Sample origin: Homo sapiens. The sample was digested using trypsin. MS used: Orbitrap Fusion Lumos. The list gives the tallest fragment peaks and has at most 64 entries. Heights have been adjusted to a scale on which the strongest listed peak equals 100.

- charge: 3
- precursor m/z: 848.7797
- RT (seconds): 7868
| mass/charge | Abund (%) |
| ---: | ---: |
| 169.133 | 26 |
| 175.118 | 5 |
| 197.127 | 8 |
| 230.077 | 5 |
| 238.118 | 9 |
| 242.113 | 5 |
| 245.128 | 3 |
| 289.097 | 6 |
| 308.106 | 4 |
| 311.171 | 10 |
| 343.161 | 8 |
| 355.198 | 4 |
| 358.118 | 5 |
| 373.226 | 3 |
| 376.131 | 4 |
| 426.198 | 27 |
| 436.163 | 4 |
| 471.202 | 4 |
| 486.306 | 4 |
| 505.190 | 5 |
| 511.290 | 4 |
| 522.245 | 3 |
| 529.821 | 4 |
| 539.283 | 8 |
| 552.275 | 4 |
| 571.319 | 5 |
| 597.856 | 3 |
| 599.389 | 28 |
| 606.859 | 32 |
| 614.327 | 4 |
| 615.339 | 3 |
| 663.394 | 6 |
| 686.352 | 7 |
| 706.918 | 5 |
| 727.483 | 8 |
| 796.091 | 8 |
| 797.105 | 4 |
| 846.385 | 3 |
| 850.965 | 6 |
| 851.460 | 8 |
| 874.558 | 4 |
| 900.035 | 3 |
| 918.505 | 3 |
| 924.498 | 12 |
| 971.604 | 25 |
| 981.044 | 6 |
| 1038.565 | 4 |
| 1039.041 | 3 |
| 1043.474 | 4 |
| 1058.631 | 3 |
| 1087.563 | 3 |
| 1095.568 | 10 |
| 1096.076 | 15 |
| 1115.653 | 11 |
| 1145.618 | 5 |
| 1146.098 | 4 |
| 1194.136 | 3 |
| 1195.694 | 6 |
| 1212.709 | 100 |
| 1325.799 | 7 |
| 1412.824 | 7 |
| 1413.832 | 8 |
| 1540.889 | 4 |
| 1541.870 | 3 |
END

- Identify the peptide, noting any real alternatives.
  ASPVNDIFC[+57.0215]QSLPGSPFKPLTLR 99%

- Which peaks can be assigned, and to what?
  {"175.118": "y_1", "599.389": "y_5", "727.483": "y_6", "874.558": "y_7", "971.604": "y_8", "486.306": "y_8++", "1058.631": "y_9", "529.821": "y_9++", "1115.653": "y_10", "1212.709": "y_11", "606.859": "y_11++", "1325.799": "y_12", "663.394": "y_12++", "1412.824": "y_13", "706.918": "y_13++", "1540.889": "y_14", "850.965": "y_15++", "924.498": "y_16++", "981.044": "y_17++", "1038.565": "y_18++", "1095.568": "y_19++", "796.091": "y_21+++", "355.198": "b_4", "1195.694": "y_11-NH3", "597.856": "y_11-H2O++", "238.118": "b_3-H2O", "169.133": "int PV-CO", "197.127": "int PV", "230.077": "int ND", "242.113": "int PGS", "245.128": "int PF", "289.097": "int C[+57.0215]Q", "308.106": "int FC[+57.0215]", "311.171": "int PVN", "343.161": "int NDI", "358.118": "int C[+57.0215]QS-H2O", "373.226": "int PFK", "376.131": "int C[+57.0215]QS", "426.198": "int PVND", "436.163": "int FC[+57.0215]Q", "539.283": "int PVNDI", "614.327": "int PGSPFK", "686.352": "int PVNDIF", "851.460": "y_15++ 13C", "1096.076": "y_19++ 13C", "1413.832": "y_13 13C"}